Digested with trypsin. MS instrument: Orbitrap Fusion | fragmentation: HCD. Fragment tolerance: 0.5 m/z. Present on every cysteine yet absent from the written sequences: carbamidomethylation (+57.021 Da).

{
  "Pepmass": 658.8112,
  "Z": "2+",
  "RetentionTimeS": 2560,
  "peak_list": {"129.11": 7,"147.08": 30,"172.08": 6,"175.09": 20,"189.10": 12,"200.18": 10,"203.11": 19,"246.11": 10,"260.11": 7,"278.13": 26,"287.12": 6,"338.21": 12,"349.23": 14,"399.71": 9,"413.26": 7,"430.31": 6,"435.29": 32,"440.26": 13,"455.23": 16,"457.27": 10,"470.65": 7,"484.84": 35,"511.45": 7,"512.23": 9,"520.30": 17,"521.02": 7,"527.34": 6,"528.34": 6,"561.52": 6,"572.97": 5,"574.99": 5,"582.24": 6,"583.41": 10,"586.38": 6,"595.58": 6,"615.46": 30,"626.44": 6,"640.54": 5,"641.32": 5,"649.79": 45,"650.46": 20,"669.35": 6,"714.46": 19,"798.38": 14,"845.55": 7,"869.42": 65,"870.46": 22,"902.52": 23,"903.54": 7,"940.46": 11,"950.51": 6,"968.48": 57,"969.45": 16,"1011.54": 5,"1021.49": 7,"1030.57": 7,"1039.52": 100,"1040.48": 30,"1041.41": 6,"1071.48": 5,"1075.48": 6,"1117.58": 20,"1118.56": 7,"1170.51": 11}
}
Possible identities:
1) KDVNPDEAVAMGA, 99%
PTMs: none; Molecular formula: C54H89N15O21S; Matched intensity: 62%; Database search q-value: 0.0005; Neutral mass: 1315.608 Da; Order not shown by the fragments: K1-N4, P5-D6, G12-A13
Identified fragments: y_2-H2O (129.11); y_2 (147.08); y_3-H2O (260.11); y_3 (278.13); y_4 (349.23); b_7++ (399.71); y_5-H2O (430.31); b_8++ (435.29); b_4-NH3 (440.26); b_4 (457.27); b_9++ (484.84); b_10++ (520.30); a_6 (641.32); precursor-H2O++ (649.79); b_6 (669.35); b_7 (798.38); b_8 (869.42); b_8 isotope (870.46); a_9 (940.46); b_9-H2O (950.51); b_9 (968.48); b_9 isotope (969.45); a_10 (1011.54); b_10-H2O (1021.49); b_10 (1039.52); b_10 isotope (1040.48); b_11 or y_12-H2O (1170.51)